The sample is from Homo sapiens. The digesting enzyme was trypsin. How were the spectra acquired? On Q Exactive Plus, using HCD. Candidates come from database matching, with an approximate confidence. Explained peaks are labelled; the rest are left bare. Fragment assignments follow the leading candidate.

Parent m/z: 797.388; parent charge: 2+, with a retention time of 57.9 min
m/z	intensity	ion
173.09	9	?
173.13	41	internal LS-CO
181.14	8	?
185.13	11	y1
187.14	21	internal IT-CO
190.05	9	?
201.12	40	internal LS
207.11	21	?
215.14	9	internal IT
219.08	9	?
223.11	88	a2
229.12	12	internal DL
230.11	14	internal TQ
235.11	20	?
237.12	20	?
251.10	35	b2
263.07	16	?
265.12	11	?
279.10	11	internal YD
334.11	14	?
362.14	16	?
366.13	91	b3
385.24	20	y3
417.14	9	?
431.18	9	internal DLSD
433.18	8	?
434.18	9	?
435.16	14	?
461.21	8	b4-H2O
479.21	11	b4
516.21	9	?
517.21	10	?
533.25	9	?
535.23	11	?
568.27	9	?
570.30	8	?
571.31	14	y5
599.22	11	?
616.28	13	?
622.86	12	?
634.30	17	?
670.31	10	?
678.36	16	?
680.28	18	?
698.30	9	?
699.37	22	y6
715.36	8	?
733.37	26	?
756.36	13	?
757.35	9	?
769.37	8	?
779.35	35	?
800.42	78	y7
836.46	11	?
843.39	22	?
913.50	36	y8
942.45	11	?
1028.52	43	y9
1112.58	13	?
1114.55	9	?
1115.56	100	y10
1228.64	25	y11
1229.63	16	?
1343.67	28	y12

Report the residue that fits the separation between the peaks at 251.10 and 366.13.
The distance between the peaks is 115.03, which fits the residue mass of aspartate (D), 115.03.

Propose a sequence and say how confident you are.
{"SYDLSDITQADLSR(+10.01)": "almost certain"}